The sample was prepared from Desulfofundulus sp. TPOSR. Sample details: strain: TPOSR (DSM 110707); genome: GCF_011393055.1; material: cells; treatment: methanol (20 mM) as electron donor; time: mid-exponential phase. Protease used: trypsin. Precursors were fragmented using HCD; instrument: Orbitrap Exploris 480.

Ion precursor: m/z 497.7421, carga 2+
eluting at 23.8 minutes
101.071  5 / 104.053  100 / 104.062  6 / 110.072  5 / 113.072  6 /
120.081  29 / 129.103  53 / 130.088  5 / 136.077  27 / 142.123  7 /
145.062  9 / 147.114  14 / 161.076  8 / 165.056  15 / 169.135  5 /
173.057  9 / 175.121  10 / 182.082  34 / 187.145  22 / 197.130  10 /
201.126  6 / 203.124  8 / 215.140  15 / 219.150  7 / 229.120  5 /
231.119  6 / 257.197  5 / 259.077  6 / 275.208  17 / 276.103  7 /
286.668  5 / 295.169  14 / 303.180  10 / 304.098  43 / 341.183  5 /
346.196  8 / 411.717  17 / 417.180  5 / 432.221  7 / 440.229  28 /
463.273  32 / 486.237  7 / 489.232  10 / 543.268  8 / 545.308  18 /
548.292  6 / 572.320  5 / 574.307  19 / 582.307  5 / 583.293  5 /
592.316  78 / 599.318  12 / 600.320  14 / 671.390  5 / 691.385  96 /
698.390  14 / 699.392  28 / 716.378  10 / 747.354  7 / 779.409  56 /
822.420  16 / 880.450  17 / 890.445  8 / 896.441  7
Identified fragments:
  147.114 y1 +K
  275.208 y2 +K
  463.273 y4 +GM
  592.316 y5 +E
  691.385 y6 +V
  346.196 y6^2
  822.420 y7 +M
  411.717 y7^2
  440.229 y8^2 +G
  173.057 b2 +DG
  304.098 b3 +M
  129.103 y1-18
  130.088 y1-17
  257.197 y2-18
  574.307 y5-18
  145.062 a2
  276.103 a3
  489.232 precursor-17^2
  201.126 internal VE-28
  203.124 internal MV-28
  229.120 internal VE
  231.119 internal MV
  417.180 internal GMVE
  104.053 immonium M
Suggested sequence: DGMVEGMKK (99%)
Calculated mass: 993.4623 Da | Intensity explained: 55% | Bonds covered: 7 of 8 | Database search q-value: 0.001 | Cleavage: one end was not made by the enzyme